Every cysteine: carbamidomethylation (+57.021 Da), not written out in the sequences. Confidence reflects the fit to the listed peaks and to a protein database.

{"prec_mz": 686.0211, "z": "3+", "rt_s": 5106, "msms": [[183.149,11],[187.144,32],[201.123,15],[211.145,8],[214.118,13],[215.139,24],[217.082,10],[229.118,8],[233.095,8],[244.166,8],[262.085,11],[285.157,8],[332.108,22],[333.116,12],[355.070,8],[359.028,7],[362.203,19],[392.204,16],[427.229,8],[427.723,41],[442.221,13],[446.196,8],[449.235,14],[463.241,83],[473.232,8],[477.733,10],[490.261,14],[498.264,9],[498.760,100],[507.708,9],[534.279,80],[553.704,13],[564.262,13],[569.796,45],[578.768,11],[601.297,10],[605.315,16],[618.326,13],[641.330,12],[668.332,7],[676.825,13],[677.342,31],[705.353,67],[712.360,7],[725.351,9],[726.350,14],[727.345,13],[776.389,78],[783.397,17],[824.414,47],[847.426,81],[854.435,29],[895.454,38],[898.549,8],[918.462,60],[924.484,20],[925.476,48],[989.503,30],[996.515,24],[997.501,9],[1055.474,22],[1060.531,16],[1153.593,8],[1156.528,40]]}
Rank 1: LAQQ[+0.9840]QAAAAAAAAAAASQQGSAK, uncertain, 55%; or LAQ[+0.9840]QQAAAAAAAAAAASQQGSAK, outside chance, 30%; or LAQQQ[+0.9840]AAAAAAAAAAASQQGSAK, outside chance, 10%
The doubt is over which residue is modified.
Protein: F-box-like/WD repeat-containing protein TBL1XR1 (TBL1XR1, Q9BZK7)
Residues: 103-125
Protein's organism: Homo sapiens
Observed mass: 2055.041 Da
Marked peaks for the leading candidate: y9+ at 847.43, y8+ at 776.39, y7+ at 705.35, y10+ at 918.46, b10+ at 925.48, y11+ at 989.50, b9+ at 854.44, b11+ at 996.52, y4+ at 362.20, b8+ at 783.40, y12+ at 1060.53, y2-NH3+ at 201.12, y5+ at 490.26, y6+ at 618.33, AAA internal at 214.12, b6+ at 641.33, y6-NH3+ at 601.30, AAAA internal at 285.16, y5-NH3+ at 473.23, b7+ at 712.36
Likely also present: TLTCAFLDSGGTK, charge 2, m/z 685.83; its peaks: b2+ at 215.14, y5+ at 449.24, y6+ at 564.26, y7+ at 677.34, y8+ at 824.41, y9+ at 895.45, y11+ at 1156.53

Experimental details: In terms of species, the sample is from Homo sapiens. Recorded for this sample: run type: fraction series; material: cell lysate tryptic digest; method: 2D SCX-RP UHPLC-MS/MS, long gradients; fraction: SCX 10 mM salt step. Digestion protease: trypsin. Method used for fragmentation: HCD.